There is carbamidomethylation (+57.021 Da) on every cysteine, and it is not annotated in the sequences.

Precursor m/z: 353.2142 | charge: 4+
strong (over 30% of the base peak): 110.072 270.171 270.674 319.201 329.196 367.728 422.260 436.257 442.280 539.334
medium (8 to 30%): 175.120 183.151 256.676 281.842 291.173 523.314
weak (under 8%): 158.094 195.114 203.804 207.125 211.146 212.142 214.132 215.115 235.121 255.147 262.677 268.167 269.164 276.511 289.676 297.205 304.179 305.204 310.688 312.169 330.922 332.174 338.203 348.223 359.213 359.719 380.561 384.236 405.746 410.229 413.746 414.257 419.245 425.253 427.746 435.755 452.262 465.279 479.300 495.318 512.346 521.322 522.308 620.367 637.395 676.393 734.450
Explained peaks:
* 175.120 = y1 +R
* 329.196 = y3 +GP
* 442.280 = y4 +L
* 539.334 = y5 +P
* 270.171 = y5(2+)
* 676.393 = y6 +H
* 435.755 = y8(2+) +PP
* 214.132 = b4(2+)
* 270.674 = b5(2+) +L
* 637.395 = b6 +P
* 319.201 = b6(2+)
* 734.450 = b7 +P
* 367.728 = b7(2+)
* 436.257 = b8(2+) +H
* 291.173 = b8(3+)
* 158.094 = y1-NH3
* 255.147 = y2-NH3
* 312.169 = y3-NH3
* 425.253 = y4-NH3
* 522.308 = y5-NH3
* 410.229 = b4-NH3
* 523.314 = b5-NH3
* 620.367 = b6-NH3
* 310.688 = b6-NH3(2+)
* 359.213 = b7-NH3(2+)
* 427.746 = b8-NH3(2+)
* 183.151 = int LP-CO
* 195.114 = int PP
* 207.125 = int PH-CO
* 211.146 = int LP
* 235.121 = int PH
* 268.167 = int GLP
* 332.174 = int PPH
* 384.236 = int RGGL
* 110.072 = imm(H)
Top hit: RRGGLPPHPLGPR
Estimated probability: 99%
Next best: none in contention
Calculated monoisotopic mass: 1408.8164 Da
Intensity explained: 83%
Bonds covered: 8 of 12
Taxon: Homo sapiens
Neutral mass: 1408.828 Da
Residues the ladder does not order: R1-G4, G11-P12

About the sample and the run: The origin of the sample is Homo sapiens. Digestion: trypsin. Fragment ions were generated by HCD.